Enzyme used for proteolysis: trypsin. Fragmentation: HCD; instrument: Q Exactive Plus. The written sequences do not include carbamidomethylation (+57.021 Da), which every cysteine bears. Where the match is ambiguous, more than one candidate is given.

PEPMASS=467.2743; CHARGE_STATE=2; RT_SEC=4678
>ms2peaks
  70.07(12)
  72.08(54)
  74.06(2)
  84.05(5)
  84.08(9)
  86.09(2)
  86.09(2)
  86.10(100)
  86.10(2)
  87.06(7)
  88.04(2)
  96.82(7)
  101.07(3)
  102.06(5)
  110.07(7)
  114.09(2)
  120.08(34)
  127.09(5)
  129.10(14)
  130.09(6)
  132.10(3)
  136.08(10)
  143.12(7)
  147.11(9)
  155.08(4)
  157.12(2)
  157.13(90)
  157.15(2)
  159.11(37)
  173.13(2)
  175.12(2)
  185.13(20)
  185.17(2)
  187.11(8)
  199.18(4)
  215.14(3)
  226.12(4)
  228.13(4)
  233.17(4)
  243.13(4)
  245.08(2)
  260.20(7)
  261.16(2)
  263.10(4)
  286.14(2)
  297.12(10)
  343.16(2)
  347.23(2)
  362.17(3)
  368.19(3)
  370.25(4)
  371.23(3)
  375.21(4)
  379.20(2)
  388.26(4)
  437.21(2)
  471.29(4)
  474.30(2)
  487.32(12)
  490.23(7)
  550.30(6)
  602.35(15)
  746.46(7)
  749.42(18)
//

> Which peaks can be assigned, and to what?
72.08 = Imm-V, 84.05 = Imm-Q-17, 84.08 = Imm-K-17, 86.10 = Imm-L/I, 88.04 = Imm-D, 101.07 = Imm-Q, 120.08 = Imm-F, 129.10 = y(1)-18, 130.09 = y(1)-17, 147.11 = y(1), 157.13 = a(2), 185.13 = b(2), 228.13 = internal-VQ, 233.17 = internal-LF-28, 260.20 = y(2), 261.16 = internal-LF, 263.10 = internal-FD, 343.16 = internal-DVQ, 362.17 = internal-FDV, 370.25 = y(3)-18, 371.23 = y(3)-17, 375.21 = y(6)^2, 388.26 = y(3), 487.32 = y(4), 490.23 = internal-FDVQ, 602.35 = y(5), 749.42 = y(6)

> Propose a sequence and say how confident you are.
ALFDVQIK (almost certain)

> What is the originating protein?
Glycogen phosphorylase (glgP, P0AC86), residues 543 to 550.

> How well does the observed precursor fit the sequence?
The m/z calculates to 467.2738, so the error is +1.0 ppm.

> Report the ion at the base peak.
The peak at m/z 86.10 is the ion Imm-L/I, which here means the immonium ion of leucine or isoleucine.